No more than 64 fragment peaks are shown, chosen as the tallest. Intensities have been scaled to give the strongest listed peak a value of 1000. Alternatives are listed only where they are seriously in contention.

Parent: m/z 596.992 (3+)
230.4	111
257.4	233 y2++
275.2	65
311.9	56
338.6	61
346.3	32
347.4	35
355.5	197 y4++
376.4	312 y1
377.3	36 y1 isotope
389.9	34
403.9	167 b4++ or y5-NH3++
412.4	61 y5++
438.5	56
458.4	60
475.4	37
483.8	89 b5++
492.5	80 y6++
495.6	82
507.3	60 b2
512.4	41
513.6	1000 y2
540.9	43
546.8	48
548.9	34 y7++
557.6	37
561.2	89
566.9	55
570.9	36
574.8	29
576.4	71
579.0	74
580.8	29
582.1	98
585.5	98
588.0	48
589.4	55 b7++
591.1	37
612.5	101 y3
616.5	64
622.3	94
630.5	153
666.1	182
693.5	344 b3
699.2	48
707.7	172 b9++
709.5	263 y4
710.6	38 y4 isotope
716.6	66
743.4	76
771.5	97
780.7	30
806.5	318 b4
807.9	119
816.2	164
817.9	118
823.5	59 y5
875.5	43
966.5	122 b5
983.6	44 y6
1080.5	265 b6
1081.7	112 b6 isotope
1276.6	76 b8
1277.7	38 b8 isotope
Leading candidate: [TMT6plex]-YNWIC[Carbamidomethyl]NPVHK[TMT6plex]
Reliability: confident
Also possible: none
Explained intensity: 61% | Taxon: Saccharomyces cerevisiae | Precursor neutral mass: 1787.954 Da | Stretches of unproven order: Y1-N2

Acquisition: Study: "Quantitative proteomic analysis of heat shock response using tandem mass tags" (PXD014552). The sample analysed here came from Saccharomyces cerevisiae. Sample details: run type: fraction series; method: TMT 2-plex, multinotch SPS-MS3, Orbitrap Fusion; fraction: super-fraction 3. MS2 resolution: low (0.5 m/z tolerance).